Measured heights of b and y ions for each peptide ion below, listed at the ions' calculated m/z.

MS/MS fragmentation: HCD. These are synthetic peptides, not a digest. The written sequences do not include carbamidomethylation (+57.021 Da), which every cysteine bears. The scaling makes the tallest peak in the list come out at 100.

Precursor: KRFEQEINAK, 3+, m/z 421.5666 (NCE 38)
147.113 <100> "y1"
218.150 <100> "y2"
281.161 <23> "b4^2"
285.203 <14> "b2"
332.193 <93> "y3"
345.190 <4> "b5^2"
409.711 <18> "b6^2"
445.277 <45> "y4"
466.253 <3> "b7^2"
523.275 <3> "b8^2"
558.793 <1> "b9^2"
561.314 <52> "b4"
567.799 <4> "y9^2"
574.320 <23> "y5"
689.373 <20> "b5"
702.378 <1> "y6"
818.416 <49> "b6"
931.500 <4> "b7"
1045.542 <3> "b8"

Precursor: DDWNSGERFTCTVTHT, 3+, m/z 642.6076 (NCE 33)
120.066 <10> "y1"
231.061 <39> "b2"
257.124 <100> "y2"
358.172 <50> "y3"
359.663 <3> "y6^2"
417.140 <15> "b3"
457.241 <9> "y4"
531.183 <4> "b4"
558.288 <12> "y5"
561.772 <9> "y9^2"
618.215 <3> "b5"
626.293 <5> "y10^2"
654.804 <35> "y11^2"
698.320 <60> "y12^2"
718.319 <12> "y6"
755.341 <74> "y13^2"
819.367 <5> "y7"
848.381 <19> "y14^2"
966.435 <3> "y8"
1107.449 <2> "b9"

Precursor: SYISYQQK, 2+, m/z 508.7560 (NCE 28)
147.113 <31> "y1"
251.103 <54> "b2"
275.171 <10> "y2"
383.708 <5> "y6^2"
403.230 <7> "y3"
566.293 <16> "y4"
653.325 <100> "y5"
766.409 <97> "y6"

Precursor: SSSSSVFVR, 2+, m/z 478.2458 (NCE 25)
175.071 <43> "b2"
175.119 <9> "y1"
262.103 <3> "b3"
274.187 <6> "y2"
391.214 <5> "y7^2"
421.256 <29> "y3"
434.730 <4> "y8^2"
436.167 <2> "b5"
520.324 <21> "y4"
607.356 <43> "y5"
694.388 <46> "y6"
781.420 <100> "y7"
868.452 <7> "y8"

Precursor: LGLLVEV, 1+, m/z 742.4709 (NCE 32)
171.113 <6> "b2"
247.129 <8> "y2"
284.197 <100> "b3"
346.197 <7> "y3"
397.281 <36> "b4"
459.281 <1> "y4"
496.349 <11> "b5"
625.392 <4> "b6"
629.387 <1> "y6"

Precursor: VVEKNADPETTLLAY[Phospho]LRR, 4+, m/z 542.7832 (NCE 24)
175.119 <1> "y1"
199.144 <28> "b2"
378.698 <17> "b7^2"
379.689 <3> "y5^2"
396.216 <2> "y9^3"
427.224 <5> "b8^2"
436.231 <8> "y6^2"
471.581 <84> "y11^3"
491.746 <5> "b9^2"
492.773 <9> "y7^2"
509.924 <1> "y12^3"
543.297 <56> "y8^2"
592.793 <1> "b11^2"
593.821 <46> "y9^2"
614.315 <9> "y15^3"
641.362 <4> "b6"
649.335 <4> "b12^2"
657.330 <85> "y16^3"
658.342 <17> "y10^2"
687.334 <2> "y4"
690.352 <47> "y17^3"
706.869 <100> "y11^2"
756.389 <38> "b7"
758.371 <6> "y5"
764.382 <5> "y12^2"
799.901 <5> "y13^2"
856.922 <12> "y14^2"
871.455 <2> "y6"
982.484 <3> "b9"

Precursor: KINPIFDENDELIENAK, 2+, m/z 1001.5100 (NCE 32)
147.113 <29> "y1"
218.150 <42> "y2"
242.186 <8> "b2"
332.193 <67> "y3"
356.229 <92> "b3"
461.235 <100> "y4"
566.366 <33> "b5"
574.320 <50> "y5"
658.312 <17> "b11^2"
687.404 <29> "y6"
713.434 <25> "b6"
714.854 <4> "b12^2"
816.446 <38> "y7"
823.899 <33> "y14^2"
828.461 <25> "b7"
880.921 <21> "y15^2"
928.457 <8> "b16^2"
931.473 <8> "y8"
957.504 <4> "b8"
1045.516 <25> "y9"
1071.547 <4> "b9"
1174.559 <38> "y10"
1186.574 <33> "b10"
1289.586 <50> "y11"
1315.616 <25> "b11"
1428.701 <17> "b12"
1436.654 <58> "y12"
1549.738 <4> "y13"
1646.791 <29> "y14"